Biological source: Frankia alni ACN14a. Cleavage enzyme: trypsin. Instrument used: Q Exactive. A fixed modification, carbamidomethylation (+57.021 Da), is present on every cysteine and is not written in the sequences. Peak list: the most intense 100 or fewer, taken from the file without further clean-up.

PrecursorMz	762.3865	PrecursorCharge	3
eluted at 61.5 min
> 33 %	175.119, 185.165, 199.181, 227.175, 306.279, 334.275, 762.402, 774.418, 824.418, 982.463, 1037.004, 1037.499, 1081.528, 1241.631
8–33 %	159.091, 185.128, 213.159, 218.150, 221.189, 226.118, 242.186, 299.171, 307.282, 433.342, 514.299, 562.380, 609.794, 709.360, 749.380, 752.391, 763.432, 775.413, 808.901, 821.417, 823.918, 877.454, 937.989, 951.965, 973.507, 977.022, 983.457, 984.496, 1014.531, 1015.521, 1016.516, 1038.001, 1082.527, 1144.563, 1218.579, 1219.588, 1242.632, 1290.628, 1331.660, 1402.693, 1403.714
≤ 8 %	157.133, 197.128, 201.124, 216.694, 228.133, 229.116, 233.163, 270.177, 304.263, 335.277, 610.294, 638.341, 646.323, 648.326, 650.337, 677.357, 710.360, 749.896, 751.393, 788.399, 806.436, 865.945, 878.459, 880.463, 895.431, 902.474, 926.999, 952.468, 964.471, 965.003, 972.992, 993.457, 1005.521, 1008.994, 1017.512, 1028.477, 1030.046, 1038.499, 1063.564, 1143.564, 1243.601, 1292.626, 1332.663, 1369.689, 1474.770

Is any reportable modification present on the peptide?
No, none to report.

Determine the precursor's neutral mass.
Taking the proton mass 1.00728 off the m/z and then multiplying by 3 gives 2284.138 Da.

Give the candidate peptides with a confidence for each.
VLGNGDIDVALHVSADAFSASAR
Confidence in the match: 99%

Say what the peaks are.
175.119 = y1; 185.165 = a2; 213.159 = b2; 242.186 = a3; 270.177 = b3; 609.794 = y12^2; 610.294 = y12^2 M+1; 709.360 = y7; 710.360 = y7 M+1; 751.393 = y15^2; 808.901 = y16^2; 824.418 = b17^2; 895.431 = y9; 982.463 = y10; 1028.477 = y21-NH3^2; 1037.004 = y21^2; 1037.499 = y21^2 M+1; 1038.001 = y21^2 M+2; 1038.499 = y21^2 M+3; 1081.528 = y11; 1082.527 = y11 M+1; 1218.579 = y12; 1219.588 = y12 M+1; 1331.660 = y13; 1332.663 = y13 M+1; 1402.693 = y14
Likely also present: LLLANLATALFEHGGITTTEAK (3+, m/z 762.09): 218.150 = y2; 227.175 = b2; 650.337 = y6; 877.454 = y9; 1143.564 = y11; 1290.628 = y12; 1403.714 = y13